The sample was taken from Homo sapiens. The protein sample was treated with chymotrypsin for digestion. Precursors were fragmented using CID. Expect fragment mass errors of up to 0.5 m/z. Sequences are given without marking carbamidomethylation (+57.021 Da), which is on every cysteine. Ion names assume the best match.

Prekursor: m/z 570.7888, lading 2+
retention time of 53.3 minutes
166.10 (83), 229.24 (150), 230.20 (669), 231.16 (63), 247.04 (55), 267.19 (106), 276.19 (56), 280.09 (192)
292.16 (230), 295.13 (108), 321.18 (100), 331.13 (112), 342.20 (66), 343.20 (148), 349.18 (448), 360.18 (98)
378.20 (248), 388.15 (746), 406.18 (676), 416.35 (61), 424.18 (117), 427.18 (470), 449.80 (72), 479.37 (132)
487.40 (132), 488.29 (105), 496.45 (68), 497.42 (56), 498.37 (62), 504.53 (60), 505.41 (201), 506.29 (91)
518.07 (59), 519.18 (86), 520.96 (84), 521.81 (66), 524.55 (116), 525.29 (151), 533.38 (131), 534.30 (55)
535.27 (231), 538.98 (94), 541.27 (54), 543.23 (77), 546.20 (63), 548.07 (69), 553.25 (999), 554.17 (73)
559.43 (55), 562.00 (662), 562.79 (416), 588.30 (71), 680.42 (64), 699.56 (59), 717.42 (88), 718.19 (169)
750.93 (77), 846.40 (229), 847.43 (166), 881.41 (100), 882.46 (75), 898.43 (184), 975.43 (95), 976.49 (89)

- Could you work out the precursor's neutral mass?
  It is 1139.563 Da, since (m/z − 1.00728) × 2 gives that value.

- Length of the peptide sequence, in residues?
  9 residues long.

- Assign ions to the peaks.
  b4 at 553.25 | b3-H2O at 406.18 | prec-H2O^2+ at 562.00 | b4-H2O at 535.27 | y7 at 846.40 | b8^2+ at 505.41 | y4 at 487.40 | b3 at 424.18 | b2 at 295.13 | a2 at 267.19 | b7 at 881.41 | y8-H2O at 975.43 | y6 at 717.42 | b4 13C at 554.17 | y5 at 588.30 | y3 at 416.35 | y6-H2O at 699.56

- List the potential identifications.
  FFEETARQL (prob. 0.99)